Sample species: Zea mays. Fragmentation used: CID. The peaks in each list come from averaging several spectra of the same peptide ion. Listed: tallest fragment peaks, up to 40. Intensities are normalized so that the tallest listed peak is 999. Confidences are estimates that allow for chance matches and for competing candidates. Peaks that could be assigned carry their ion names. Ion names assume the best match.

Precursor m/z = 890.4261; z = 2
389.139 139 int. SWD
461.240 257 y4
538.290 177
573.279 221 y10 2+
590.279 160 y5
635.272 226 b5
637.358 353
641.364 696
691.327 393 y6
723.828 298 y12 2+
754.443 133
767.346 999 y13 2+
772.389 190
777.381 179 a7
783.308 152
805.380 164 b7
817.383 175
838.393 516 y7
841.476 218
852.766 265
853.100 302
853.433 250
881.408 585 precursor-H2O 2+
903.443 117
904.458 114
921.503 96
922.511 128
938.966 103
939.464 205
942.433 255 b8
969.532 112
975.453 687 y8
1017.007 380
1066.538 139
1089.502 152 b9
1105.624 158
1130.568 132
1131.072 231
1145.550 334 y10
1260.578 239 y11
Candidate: FVSWDGIHFTEATNR [99%]
PTMs: none; Monoisotopic mass: 1778.8376 Da; Backbone bonds with an ion: 9 of 14